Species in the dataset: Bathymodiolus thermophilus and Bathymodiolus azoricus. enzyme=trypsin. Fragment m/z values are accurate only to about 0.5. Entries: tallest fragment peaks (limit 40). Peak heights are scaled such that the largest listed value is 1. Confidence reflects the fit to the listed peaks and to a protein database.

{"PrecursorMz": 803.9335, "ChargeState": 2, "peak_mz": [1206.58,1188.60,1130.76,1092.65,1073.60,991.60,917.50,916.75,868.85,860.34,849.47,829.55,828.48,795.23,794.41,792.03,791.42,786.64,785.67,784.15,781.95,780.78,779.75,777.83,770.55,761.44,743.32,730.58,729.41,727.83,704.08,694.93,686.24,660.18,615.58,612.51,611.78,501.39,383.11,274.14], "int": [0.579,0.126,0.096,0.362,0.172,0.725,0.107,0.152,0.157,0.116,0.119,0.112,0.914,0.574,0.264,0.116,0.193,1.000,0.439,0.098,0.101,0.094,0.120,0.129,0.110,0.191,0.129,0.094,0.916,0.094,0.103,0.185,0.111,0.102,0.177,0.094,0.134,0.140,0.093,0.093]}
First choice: LSSINTYVNNNIVR (99%)
PTMs: none
Formula: C69H115N21O23
Calculated monoisotopic mass: 1605.8475 Da
Explained intensity: 52%
Bond coverage: 8 of 13
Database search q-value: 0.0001
Stretches of unproven order: L1-S2, S3-I4, N11-I12, V13-R14
Fragment ions: y2 +VR at 274.14, y4 +NI at 501.39, y6 +NN at 729.41, y7 +V at 828.48, y8 +Y at 991.60, y9 +T at 1092.65, y10 +N at 1206.58, y12²⁺ +SI at 704.08, y12-H2O²⁺ at 694.93, b7-H2O at 761.44, precursor-H2O²⁺ at 795.23, y6 M+1 at 730.58, y7 M+1 at 829.55